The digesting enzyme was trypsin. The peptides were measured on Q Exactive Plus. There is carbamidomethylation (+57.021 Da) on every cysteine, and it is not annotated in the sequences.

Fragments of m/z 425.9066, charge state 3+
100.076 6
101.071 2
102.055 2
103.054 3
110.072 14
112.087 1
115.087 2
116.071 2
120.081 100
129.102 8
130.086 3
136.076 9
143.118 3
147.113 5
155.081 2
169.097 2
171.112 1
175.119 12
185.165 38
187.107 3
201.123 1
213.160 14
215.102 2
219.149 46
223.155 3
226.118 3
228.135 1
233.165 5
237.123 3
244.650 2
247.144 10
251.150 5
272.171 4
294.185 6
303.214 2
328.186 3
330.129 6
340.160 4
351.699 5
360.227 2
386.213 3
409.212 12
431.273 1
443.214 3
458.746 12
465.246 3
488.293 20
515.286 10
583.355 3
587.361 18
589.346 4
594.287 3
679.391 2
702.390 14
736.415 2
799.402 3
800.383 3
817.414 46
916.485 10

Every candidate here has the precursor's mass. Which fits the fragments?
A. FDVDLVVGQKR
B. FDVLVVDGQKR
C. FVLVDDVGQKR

Answer: C
The b and y ion matches total 7 for A, 7 for B and 16 for C.

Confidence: 0.99
Explained peaks:
  101.071 Q immonium
  112.087 R-NH3 immonium
  120.081 F immonium
  175.119 y1
  185.165 internal-VL-CO
  187.107 internal-VD-CO
  213.160 internal-VL
  215.102 internal-VD
  219.149 a2
  244.650 y4++
  247.144 b2
  294.185 y5++
  303.214 y2
  328.186 internal-LVD
  330.129 internal-VDD
  351.699 y6++
  360.227 b3
  409.212 y7++
  431.273 y3
  443.214 internal-LVDD
  458.746 y8++
  488.293 y4
  515.286 y9++
  587.361 y5
  702.390 y6
  799.402 y7-H2O
  800.383 y7-NH3
  817.414 y7
  916.485 y8